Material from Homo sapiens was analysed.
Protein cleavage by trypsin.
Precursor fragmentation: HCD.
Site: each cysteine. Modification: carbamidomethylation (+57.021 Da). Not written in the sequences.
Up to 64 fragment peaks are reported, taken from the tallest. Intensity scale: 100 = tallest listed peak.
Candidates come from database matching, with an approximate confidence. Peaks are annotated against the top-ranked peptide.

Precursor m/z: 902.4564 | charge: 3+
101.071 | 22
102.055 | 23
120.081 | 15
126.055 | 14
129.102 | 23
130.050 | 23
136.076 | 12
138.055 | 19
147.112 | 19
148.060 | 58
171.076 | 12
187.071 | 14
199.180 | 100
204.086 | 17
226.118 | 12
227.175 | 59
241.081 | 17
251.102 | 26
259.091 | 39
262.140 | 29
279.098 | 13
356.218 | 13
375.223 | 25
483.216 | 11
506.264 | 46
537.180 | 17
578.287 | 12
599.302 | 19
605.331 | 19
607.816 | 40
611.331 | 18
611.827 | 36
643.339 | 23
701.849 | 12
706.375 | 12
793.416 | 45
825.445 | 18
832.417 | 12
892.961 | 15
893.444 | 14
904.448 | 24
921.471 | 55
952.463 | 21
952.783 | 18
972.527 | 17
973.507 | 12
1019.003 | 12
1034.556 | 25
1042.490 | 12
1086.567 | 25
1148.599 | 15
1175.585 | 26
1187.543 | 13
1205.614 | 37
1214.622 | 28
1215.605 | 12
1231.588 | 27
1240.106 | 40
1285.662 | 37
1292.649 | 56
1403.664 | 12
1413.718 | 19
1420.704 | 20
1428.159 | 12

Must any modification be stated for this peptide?
No, nothing to report.

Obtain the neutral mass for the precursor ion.
2704.347 Da, found by subtracting 1.00728 from the m/z and multiplying the difference by 3.

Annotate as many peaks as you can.
Imm-Q at 101.071, Imm-E at 102.055, Imm-F at 120.081, y1-H2O+ at 129.102, y1+ at 147.112, a2+ at 199.180, b2+ at 227.175, y2+ at 262.140, b3+ at 356.218, y3+ at 375.223, y4+ at 506.264, b10-NH3++ at 599.302, y5+ at 605.331, b10++ at 607.816, b11++ at 643.339, y13-H2O++ at 701.849, y6+ at 706.375, y7+ at 793.416, b7+ at 825.445, b16++ at 892.961, y8-NH3+ at 904.448, y8+ at 921.471, b8+ at 972.527, y18++ at 1019.003, y9+ at 1034.556, b9+ at 1086.567, y10+ at 1148.599, y21++ at 1175.585, y11+ at 1205.614, b10+ at 1214.622, y22-NH3++ at 1231.588, y22++ at 1240.106, b11+ at 1285.662, y12+ at 1292.649, y13-NH3+ at 1403.664, b12+ at 1413.718, y13+ at 1420.704

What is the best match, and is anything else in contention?
#1 ILENAQRFNQAQSGNIQSTVMLDK	near certain

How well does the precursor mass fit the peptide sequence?
By calculation the m/z is 902.4607, which means an error of -4.8 ppm.

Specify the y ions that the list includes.
y1, y2, y3, y4, y5, y6, y7, y8, y9, y10, y11, y12, y13, y18, y21 and y22.

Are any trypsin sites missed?
Missed after R7; count 1.